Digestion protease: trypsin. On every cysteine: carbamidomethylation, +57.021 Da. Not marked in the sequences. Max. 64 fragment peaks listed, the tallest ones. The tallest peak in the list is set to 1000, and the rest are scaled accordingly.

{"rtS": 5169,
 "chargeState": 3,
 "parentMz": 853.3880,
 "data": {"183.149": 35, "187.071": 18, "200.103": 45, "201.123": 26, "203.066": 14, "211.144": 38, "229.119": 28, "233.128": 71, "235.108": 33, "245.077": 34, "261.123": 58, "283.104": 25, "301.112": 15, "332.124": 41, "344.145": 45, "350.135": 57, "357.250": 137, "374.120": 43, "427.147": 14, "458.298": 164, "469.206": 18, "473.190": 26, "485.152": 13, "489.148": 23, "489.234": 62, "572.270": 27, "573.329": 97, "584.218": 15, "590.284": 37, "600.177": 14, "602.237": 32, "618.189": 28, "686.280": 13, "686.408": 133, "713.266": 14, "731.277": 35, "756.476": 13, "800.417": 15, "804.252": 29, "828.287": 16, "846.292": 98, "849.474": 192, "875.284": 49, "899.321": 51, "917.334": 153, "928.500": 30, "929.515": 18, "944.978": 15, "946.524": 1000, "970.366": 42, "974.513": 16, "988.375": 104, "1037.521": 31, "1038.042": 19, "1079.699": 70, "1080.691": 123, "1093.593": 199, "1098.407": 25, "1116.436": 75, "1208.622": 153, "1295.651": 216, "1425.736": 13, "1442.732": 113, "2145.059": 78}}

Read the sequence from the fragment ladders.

The precursor sits at m/z 853.3880 with charge 3+, so the neutral mass is 2557.142 Da.

y series, read from the C-terminus, starting from water plus a proton (19.018):
y? 357.250: +338.232 = an unresolved gap
y? 458.298: +101.048 = T
y? 573.329: +115.031 = D
y? 686.408: +113.079 = L/I
y? 849.474: +163.066 = Y
y? 946.524: +97.050 = P
y? 1093.593: +147.069 = F
y? 1208.622: +115.029 = D
y? 1295.651: +87.029 = S
y? 1442.732: +147.081 = F
From the final y ion to the whole peptide (MH+): 1115.42 = an unresolved gap

With a proton (1.007) as the starting point, the b ladder from the N-terminus reads:
b2 229.119: +228.112 = possibly D + L/I, or E + V, or M + P (order not shown)
b3 344.145: +115.026 = D
b4 473.190: +129.045 = E
b5 602.237: +129.047 = E
b6 731.277: +129.040 = E
b7 846.292: +115.015 = D
b8 917.334: +71.042 = A
b9 988.375: +71.041 = A
b10 1116.436: +128.061 = Q

These steps get as far as <228.112>DEEEDAAQFSDFPYLDT<338.232>, leaving the gaps open. I and L are not distinguished.

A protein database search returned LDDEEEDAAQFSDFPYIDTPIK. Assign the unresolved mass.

228.112: LD, 228.111 by calculation
338.232: PIK, 338.232 by calculation
The peptide's calculated mass is 2557.138 Da.

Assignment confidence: confident, 99%
Explained peaks:
internal PI-CO 183.149
internal DA 187.071
internal AQ 200.103
a2 201.123
internal SD 203.066
internal PI 211.144
b2 229.119
internal PY-CO 233.128
internal FS 235.108
internal DE 245.077
internal PY 261.123
internal FSD-H2O 332.124
b3 344.145
internal FSD 350.135
y3 357.250
internal DEE 374.120
y4 458.298
b4 473.190
internal DDEE 489.148
internal PYID 489.234
y5 573.329
b5-H2O 584.218
internal PYIDT 590.284
b5 602.237
y6 686.408
b6-H2O 713.266
b6 731.277
b7-H2O 828.287
b7 846.292
y7 849.474
b8-H2O 899.321
b8 917.334
y8 946.524
b9-H2O 970.366
b9 988.375
y9 1093.593
b10 1116.436
y10 1208.622
y11 1295.651
y12 1442.732